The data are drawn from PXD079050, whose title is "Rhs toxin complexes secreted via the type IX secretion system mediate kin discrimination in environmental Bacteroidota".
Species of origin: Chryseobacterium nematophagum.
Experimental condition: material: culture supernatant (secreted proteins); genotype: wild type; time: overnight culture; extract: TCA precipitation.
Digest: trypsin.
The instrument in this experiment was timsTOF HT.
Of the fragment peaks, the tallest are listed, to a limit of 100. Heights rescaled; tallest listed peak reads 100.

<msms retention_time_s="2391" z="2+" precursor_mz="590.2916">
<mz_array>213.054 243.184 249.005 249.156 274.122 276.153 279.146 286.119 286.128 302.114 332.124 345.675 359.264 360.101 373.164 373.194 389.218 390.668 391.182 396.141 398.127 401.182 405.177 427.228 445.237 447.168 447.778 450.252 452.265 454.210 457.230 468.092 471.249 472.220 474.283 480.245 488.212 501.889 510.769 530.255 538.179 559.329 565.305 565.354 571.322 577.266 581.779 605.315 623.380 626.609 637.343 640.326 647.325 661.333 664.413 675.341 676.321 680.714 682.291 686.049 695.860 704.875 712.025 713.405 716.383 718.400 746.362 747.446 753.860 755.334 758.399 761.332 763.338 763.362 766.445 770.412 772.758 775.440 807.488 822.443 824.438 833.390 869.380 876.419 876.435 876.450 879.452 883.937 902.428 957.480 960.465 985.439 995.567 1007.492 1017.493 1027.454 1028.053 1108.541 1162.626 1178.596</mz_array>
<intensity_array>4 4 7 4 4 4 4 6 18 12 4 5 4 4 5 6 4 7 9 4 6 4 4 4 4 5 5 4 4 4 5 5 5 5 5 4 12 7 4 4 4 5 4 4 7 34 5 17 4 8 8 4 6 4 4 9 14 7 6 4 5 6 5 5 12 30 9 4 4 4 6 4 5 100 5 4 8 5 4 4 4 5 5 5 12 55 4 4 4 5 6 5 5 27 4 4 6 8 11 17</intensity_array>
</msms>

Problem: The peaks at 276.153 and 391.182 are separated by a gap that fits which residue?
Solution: Here the gap is 115.029, a match for aspartate (D) with its residue mass of 115.027.

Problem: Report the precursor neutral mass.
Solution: With 1.00728 as the proton mass, (m/z − 1.00728) × 2 = 1178.569 Da.

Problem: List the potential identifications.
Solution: ATMISVWDEK
Probability: 0.99
Runners-up: none

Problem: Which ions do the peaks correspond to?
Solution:
y2: 276.153
y3: 391.182
y4: 577.266
y5: 676.321
y6: 763.362
y7: 876.450
y8: 1007.492
y9: 1108.541
b3-H2O: 286.119
prec-NH3 2+: 581.779
internal-VWD: 401.182
internal-SVWD: 488.212